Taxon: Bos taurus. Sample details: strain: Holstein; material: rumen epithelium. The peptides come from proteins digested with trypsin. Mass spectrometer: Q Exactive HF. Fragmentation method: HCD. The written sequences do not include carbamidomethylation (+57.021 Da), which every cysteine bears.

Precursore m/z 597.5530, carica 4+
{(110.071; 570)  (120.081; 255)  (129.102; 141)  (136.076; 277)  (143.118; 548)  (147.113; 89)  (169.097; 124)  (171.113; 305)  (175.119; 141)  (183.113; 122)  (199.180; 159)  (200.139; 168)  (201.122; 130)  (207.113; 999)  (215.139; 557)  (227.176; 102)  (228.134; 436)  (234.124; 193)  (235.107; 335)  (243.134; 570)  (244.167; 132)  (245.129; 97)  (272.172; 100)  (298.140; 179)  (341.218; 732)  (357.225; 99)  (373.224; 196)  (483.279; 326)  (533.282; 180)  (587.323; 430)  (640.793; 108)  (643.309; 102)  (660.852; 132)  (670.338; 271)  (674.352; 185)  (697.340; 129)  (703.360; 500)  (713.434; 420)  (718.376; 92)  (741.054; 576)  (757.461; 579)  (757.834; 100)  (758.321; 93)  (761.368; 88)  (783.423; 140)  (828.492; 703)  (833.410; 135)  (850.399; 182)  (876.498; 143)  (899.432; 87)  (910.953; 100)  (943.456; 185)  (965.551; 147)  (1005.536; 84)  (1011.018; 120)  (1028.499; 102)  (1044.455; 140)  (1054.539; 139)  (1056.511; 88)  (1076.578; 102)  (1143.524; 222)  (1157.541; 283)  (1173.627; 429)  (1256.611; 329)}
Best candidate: SFLLNLGKDDNNLCLHFNPR, probability 90%
Formula: C105H163N31O31S; Theoretical neutral mass: 2386.1852 Da; Precursor error: -1.0 ppm; Share of listed intensity explained: 27%; Cleavages seen: 9 of 19; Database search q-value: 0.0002; Neutral mass: 2386.183 Da
Fragment annotation:
- 207.113: a2+
- 341.218: LLN internal
- 110.071: immonium H
- 235.107: b2+
- 670.338: y5+
- 120.081: immonium F
- 943.456: y7+
- 850.399: y14++
- 533.282: y4+
- 175.119: y1+
- 783.423: y6+
- 272.172: y2+
- 757.834: y12++
- 718.376: y18+++